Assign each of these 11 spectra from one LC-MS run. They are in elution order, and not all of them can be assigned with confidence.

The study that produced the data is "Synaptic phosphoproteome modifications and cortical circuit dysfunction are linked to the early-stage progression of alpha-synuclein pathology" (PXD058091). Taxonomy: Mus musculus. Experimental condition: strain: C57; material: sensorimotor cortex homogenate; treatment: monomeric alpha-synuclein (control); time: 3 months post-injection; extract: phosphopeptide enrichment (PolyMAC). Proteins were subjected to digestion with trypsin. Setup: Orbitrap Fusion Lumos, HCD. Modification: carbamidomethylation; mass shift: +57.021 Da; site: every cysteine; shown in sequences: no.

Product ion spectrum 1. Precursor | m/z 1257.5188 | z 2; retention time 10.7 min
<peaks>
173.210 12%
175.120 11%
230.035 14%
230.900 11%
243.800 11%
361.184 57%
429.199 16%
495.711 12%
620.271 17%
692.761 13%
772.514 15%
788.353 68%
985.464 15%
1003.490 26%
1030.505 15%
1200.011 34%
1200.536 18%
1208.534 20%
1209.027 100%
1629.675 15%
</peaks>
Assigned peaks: 175.120 = y1 +R, 361.184 = y3 +GE, 620.271 = y6 +GSD, 788.353 = y8 +PA, 1003.490 = y10 +SK, 429.199 = b4, 985.464 = y10-H2O, 1208.534 = precursor-H3PO4++
Sequences that fit: {"AVEEQGDDQDS(ph)EKSKPAGSDGER": 0.75, "AVEEQGDDQDSEKS(ph)KPAGSDGER": 0.15}

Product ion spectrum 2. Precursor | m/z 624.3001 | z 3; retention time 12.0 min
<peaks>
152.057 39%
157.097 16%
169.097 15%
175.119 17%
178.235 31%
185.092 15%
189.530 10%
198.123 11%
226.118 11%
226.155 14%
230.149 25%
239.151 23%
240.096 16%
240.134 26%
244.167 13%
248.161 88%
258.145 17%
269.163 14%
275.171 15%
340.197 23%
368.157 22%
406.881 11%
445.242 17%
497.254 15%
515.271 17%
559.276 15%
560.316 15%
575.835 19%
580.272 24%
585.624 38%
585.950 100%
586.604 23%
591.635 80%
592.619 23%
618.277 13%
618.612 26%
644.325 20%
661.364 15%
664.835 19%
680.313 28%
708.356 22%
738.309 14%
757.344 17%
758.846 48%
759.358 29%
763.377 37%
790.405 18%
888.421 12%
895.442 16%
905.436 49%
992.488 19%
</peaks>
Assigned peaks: 248.161 = y2 +TK, 680.313 = y6, 895.442 = y8 +SK, 992.488 = y9 +P, 757.344 = y14++, 445.242 = b5, 230.149 = y2-H2O, 790.405 = y7-H2O, 664.835 = y13-H3PO4++, 708.356 = y14-H3PO4++, 340.197 = b4-H2O, 763.377 = b16-H3PO4++, 591.635 = precursor-H3PO4+++
Sequences that fit: {"AGTKSPAVS(ph)PSKTSEDTK": 0.90}

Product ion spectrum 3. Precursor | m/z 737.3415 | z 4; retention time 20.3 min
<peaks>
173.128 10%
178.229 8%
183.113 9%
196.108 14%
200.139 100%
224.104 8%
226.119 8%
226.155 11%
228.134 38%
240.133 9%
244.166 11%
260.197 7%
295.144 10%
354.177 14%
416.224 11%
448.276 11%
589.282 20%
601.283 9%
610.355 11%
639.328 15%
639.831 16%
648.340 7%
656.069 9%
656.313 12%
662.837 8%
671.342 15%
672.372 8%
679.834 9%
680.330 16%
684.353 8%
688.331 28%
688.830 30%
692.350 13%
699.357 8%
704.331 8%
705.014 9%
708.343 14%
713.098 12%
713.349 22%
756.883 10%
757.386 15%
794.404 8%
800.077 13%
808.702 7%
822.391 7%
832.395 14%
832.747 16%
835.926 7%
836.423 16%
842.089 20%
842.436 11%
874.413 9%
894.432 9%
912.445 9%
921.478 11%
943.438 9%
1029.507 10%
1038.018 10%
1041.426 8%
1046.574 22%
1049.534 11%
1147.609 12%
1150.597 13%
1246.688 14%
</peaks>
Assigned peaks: 260.197 = y2 +LK, 448.276 = y4 +ST, 921.478 = y8, 1049.534 = y9 +Q, 1150.597 = y10 +T, 756.883 = y13++ +PQH, 835.926 = y15++ +AS, 832.395 = y22+++, 228.134 = b2 +NL, 699.357 = y12-H2O++, 1038.018 = y19-H3PO4++, 354.177 = b4-H3PO4, 200.139 = a2, 757.386 = y13++ M+1
Sequences that fit: {"NLGS(ph)PPKS(ph)PTHASPQHTQTEKDSTLK": 0.65, "NLGS(ph)PPKSPTHAS(ph)PQHTQTEKDSTLK": 0.15, "NLGS(ph)PPKSPT(ph)HASPQHTQTEKDSTLK": 0.10}

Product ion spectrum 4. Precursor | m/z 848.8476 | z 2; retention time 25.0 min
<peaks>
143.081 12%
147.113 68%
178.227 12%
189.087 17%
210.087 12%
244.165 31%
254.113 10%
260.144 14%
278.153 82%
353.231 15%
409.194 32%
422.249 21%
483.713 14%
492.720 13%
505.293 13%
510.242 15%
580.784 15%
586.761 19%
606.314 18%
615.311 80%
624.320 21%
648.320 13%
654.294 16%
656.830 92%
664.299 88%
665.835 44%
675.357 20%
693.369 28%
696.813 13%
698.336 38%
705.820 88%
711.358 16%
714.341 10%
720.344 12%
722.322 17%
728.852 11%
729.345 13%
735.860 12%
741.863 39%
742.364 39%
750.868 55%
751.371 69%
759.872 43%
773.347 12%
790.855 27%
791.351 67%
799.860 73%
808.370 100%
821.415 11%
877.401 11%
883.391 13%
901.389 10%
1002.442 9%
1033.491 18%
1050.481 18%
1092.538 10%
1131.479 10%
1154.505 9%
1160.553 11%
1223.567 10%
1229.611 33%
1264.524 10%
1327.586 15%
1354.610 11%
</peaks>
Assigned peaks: 147.113 = y1 +K, 278.153 = y2 +M, 409.194 = y3 +M, 510.242 = y4 +T, 654.294 = y6 +GS, 808.370 = y8 +PG, 1131.479 = y10 +RS(ph), 1327.586 = y12 +PV, 664.299 = y12++, 189.087 = b2 +TS, 722.322 = b6, 260.144 = y2-H2O, 1033.491 = y10-H3PO4, 1229.611 = y12-H3PO4, 615.311 = y12-H3PO4++, 705.820 = y13-H3PO4++, 791.351 = b7-H3PO4, 1002.442 = b10-H3PO4, 799.860 = precursor-H3PO4++, 353.231 = internal-PVR
Sequences that fit: {"TST(ph)PVRS(ph)PGGSTMMK": 0.90}

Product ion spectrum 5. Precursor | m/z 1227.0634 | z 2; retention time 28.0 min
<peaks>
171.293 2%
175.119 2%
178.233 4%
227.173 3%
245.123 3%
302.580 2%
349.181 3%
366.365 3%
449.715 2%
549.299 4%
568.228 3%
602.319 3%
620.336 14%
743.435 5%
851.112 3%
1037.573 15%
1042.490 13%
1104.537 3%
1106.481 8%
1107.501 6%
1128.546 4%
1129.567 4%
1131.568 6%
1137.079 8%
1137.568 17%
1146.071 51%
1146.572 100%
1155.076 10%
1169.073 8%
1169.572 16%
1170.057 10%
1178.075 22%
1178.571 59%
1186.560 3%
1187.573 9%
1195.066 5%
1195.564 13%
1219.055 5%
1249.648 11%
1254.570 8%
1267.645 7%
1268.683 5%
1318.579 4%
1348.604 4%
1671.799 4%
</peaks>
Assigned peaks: 175.119 = y1 +R, 349.181 = y3 +SS, 549.299 = y5 +SI, 620.336 = y6 +A, 1106.481 = y10, 1318.579 = y12 +PD, 227.173 = b2 +IL, 743.435 = b7, 245.123 = y2-NH3, 602.319 = y6-H2O, 1042.490 = y10-CH4SO, 1254.570 = y12-CH4SO, 1037.573 = b10-H3PO4, 1249.648 = b12-H3PO4, 1178.075 = precursor-H3PO4++, 1195.066 = precursor-CH4SO++, 1178.571 = precursor-H3PO4++ M+1, 1195.564 = precursor-CH4SO++ M+1
Sequences that fit: {"ILVSSSRPQS(ph)PDHM(ox)SDASISSR": 0.85, "none of these": 0.15}

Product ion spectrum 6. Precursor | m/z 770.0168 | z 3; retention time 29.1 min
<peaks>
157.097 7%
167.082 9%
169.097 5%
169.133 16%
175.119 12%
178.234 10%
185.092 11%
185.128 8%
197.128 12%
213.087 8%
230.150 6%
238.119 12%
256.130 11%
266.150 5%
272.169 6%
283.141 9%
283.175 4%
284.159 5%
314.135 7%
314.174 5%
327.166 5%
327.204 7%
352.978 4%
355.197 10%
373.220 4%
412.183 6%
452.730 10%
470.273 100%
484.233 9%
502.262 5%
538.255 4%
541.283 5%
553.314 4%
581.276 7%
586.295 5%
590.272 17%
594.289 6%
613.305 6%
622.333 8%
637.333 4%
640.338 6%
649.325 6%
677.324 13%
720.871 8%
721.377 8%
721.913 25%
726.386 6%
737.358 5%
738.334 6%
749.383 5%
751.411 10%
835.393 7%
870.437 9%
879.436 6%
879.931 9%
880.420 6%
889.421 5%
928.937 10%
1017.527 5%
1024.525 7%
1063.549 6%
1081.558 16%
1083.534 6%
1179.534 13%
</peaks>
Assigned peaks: 175.119 = y1 +R, 373.220 = y3 +PT, 470.273 = y4 +P, 484.233 = y8++, 1179.534 = y10 +PD, 590.272 = y10++, 197.128 = b2 +VP, 284.159 = b3 +S, 355.197 = b4 +A, 637.333 = b7 +PGQ, 553.314 = y5-H3PO4, 640.338 = y6-H3PO4, 1081.558 = y10-H3PO4, 541.283 = y10-H3PO4++, 581.276 = y10-H2O++, 266.150 = b3-H2O, 835.393 = b9-H3PO4, 169.133 = a2, 327.204 = a4, 737.358 = precursor-H3PO4+++, 157.097 = internal-PS-CO, 167.082 = internal-PS-H2O, 169.097 = internal-AP, 185.092 = internal-PS, 213.087 = internal-PD, 230.150 = internal-TK, 238.119 = internal-PSA-H2O, 256.130 = internal-PSA, 283.141 = internal-PGQ, 314.135 = internal-PDT, 412.183 = internal-PGQE
Sequences that fit: {"VPSAPGQES(ph)PVPDTKST(ph)PPTR": 0.80, "VPSAPGQES(ph)PVPDTKS(ph)TPPTR": 0.15}

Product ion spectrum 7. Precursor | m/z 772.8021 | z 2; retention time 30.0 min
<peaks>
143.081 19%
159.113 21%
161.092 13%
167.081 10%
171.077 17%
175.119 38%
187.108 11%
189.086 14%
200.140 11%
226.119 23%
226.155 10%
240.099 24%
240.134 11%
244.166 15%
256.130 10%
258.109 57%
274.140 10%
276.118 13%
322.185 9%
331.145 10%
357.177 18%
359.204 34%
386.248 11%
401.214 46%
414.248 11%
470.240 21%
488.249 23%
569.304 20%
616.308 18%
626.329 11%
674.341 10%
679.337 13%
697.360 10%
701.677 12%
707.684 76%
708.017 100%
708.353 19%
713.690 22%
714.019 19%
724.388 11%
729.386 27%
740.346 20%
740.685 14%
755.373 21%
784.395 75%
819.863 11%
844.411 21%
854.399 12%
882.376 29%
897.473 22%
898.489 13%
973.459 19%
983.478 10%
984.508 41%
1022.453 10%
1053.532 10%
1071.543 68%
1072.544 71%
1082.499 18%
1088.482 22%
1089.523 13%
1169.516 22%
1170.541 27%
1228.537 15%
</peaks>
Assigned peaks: 175.119 = y1 +R, 359.204 = y3 +PS, 488.249 = y4 +E, 616.308 = y5 +Q, 729.386 = y6 +L, 844.411 = y7 +D, 973.459 = y8 +E, 1088.482 = y9 +D, 470.240 = y4-H2O, 1228.537 = y11-H3PO4
Sequences that fit: {"SMS(ph)ADEDLQEPSR": 0.75, "S(ph)MSADEDLQEPSR": 0.25}

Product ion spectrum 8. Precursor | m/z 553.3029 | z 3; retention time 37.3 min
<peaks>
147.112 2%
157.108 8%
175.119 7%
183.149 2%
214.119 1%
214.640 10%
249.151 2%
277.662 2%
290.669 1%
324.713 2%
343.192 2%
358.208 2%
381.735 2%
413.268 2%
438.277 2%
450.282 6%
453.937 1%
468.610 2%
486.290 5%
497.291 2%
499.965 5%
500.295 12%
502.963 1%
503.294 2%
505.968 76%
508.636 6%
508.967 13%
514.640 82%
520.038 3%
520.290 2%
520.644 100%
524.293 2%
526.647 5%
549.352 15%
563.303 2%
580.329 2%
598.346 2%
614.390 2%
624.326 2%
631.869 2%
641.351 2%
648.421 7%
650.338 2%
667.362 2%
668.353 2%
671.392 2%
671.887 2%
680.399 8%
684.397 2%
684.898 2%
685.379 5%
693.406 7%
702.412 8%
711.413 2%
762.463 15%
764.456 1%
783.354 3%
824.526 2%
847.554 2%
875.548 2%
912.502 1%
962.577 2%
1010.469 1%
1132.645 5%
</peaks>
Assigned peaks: 175.119 = y1 +R, 214.640 = y3++ +PR, 783.354 = y6 +STS(ph), 1010.469 = y8 +NL, 450.282 = b4, 549.352 = b5 +V, 648.421 = b6 +V, 324.713 = b6++, 762.463 = b7 +N, 381.735 = b7++, 875.548 = b8 +L, 438.277 = b8++, 962.577 = b9 +S, 157.108 = y1-H2O, 497.291 = y4-H3PO4, 249.151 = y4-H3PO4++, 598.346 = y5-H3PO4, 685.379 = y6-H3PO4, 343.192 = y6-H3PO4++, 912.502 = y8-H3PO4, 702.412 = y13-H3PO4++, 1132.645 = b11-H3PO4, 693.406 = b13-H3PO4++, 847.554 = a8, 520.644 = precursor-H3PO4+++, 214.119 = internal-VN
Sequences that fit: {"RPPVVVNLSTS(ph)PRR": 0.98}

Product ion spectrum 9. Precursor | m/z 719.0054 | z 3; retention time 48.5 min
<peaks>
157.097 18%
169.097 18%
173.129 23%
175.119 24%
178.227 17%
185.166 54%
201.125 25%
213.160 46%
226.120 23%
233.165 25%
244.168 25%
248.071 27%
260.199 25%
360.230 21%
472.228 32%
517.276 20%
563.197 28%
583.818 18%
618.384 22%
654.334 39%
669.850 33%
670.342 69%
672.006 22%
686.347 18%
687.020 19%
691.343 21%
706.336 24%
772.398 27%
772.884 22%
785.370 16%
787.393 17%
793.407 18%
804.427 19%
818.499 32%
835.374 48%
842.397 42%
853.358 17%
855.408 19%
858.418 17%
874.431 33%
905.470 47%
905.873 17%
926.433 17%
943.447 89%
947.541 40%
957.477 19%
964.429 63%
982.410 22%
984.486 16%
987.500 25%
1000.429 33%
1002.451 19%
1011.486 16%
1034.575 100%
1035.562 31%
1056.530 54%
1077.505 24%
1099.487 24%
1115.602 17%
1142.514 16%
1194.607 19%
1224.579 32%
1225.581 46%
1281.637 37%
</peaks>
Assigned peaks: 517.276 = y5, 654.334 = y6 +H, 785.370 = y7 +M, 842.397 = y8 +G, 943.447 = y9 +T, 472.228 = y9++, 1056.530 = y10 +L, 772.398 = y15++, 853.358 = b8, 1000.429 = b9 +F, 1099.487 = b10 +V, 201.125 = y2-NH3, 926.433 = y9-NH3, 982.410 = b9-H2O, 686.347 = precursor-H3PO4+++
Sequences that fit: {"KS(ph)TTNPGSFVLTGMHNGQAK": 0.45, "KSTT(ph)NPGSFVLTGMHNGQAK": 0.25, "KST(ph)TNPGSFVLTGMHNGQAK": 0.15, "none of these": 0.15}
Probably co-isolated: IVFLEESSQQEK [z=2] - 213.160 = b2, 360.230 = b3, 706.336 = y6, 905.470 = b8, 964.429 = y8, 1077.505 = y9, 1224.579 = y10

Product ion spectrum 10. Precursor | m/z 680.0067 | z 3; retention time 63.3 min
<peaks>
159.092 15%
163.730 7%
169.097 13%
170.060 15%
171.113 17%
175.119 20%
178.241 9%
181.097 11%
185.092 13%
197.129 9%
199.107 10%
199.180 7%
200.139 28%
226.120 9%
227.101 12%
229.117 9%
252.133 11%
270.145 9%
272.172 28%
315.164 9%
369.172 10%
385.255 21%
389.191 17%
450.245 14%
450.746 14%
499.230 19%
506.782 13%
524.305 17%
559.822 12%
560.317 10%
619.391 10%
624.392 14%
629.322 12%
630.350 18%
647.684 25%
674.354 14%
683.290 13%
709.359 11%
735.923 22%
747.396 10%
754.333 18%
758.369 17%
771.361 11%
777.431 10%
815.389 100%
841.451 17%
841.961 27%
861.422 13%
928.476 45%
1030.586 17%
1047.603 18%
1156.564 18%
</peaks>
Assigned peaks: 175.119 = y1 +R, 272.172 = y2 +P, 385.255 = y3 +I, 629.322 = y5 +ED, 315.164 = y5++, 758.369 = y6 +E, 815.389 = y7 +G, 928.476 = y8 +L, 683.290 = b5, 754.333 = b6 +A, 499.230 = b8++ +KD, 389.191 = b3-H3PO4, 450.245 = b8-H3PO4++, 506.782 = b9-H3PO4++, 171.113 = internal-VA, 197.129 = internal-PV, 200.139 = internal-AK, 229.117 = internal-DL, 450.746 = b8-H3PO4++ M+1
Sequences that fit: {"RYS(ph)PVAKDLLGEEDIPR": 0.99}

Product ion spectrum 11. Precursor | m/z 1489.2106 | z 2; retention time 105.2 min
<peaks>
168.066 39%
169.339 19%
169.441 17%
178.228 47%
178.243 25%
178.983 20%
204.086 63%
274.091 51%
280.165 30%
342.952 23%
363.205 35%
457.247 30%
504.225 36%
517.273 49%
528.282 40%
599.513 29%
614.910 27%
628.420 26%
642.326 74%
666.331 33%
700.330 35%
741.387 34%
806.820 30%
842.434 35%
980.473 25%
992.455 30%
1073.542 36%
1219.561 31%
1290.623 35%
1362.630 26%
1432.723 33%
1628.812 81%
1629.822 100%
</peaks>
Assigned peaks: 457.247 = y3 +YFK, 528.282 = y4 +A, 642.326 = y5 +N, 741.387 = y6 +V, 842.434 = y7 +T, 1290.623 = y11, 1432.723 = y13 +AA, 1628.812 = y15 +PV, 666.331 = b7-H3PO4, 1629.822 = y15 M+1
Sequences that fit: {"GPS(ph)PLTMGAQDTLPVAAAFTETVNAYFK": 0.55, "GPSPLT(ph)MGAQDTLPVAAAFTETVNAYFK": 0.20, "GPSPLTMGAQDT(ph)LPVAAAFTETVNAYFK": 0.15}